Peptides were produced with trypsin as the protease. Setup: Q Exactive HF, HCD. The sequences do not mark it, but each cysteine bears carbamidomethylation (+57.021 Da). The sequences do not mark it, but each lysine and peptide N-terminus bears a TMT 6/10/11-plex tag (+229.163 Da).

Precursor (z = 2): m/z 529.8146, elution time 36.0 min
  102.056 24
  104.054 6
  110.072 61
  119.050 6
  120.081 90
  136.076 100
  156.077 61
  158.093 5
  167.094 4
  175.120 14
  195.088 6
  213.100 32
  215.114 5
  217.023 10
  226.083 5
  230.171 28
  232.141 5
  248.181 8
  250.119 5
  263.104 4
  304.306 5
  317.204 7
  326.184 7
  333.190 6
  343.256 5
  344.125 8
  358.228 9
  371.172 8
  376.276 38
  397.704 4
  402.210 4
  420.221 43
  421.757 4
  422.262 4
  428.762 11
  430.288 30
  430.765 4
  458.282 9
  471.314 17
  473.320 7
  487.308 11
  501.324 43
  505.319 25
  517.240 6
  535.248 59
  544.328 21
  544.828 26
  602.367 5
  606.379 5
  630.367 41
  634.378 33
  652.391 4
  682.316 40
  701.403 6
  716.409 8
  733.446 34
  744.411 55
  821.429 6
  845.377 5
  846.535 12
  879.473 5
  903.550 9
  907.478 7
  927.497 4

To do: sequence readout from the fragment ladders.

The precursor appears at m/z 529.8146 with charge 2+; its neutral mass is 1057.615 Da.

y ladder, read from the C-terminal end, beginning with water plus a proton (19.018):
y1 156.077: +137.059 = H
y2 213.100: +57.023 = G
y3 326.184: +113.084 = L/I
y(n) 701.403: +375.219 = a stretch that the mass alone does not identify
Beyond the last y ion, up to the whole peptide (MH+): 357.22 = Q with the terminal +229.16

The b series is read from the N-terminus and starts from a proton (1.007):
b1 358.228: +357.221 = Q with the terminal +229.16
b2 471.314: +113.086 = L/I
b3 634.378: +163.064 = Y
b4 733.446: +99.068 = V
b5 846.535: +113.089 = L/I
b6 903.550: +57.015 = G
Last b -> MH+ - H2O (whole peptide): 137.06 = H

We match the spectrum to QLYVLGH, calculated mass 1057.612 Da. The ladders do not distinguish L from I.

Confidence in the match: 98%
Fragment assignments: 110.072 imm H; 136.076 imm Y; 156.077 y1; 195.088 y2-H2O; 213.100 y2; 230.171 tag ion; 326.184 y3; 358.228 b1; 471.314 b2; 606.379 a3; 634.378 b3; 701.403 y6; 733.446 b4; 846.535 b5; 903.550 b6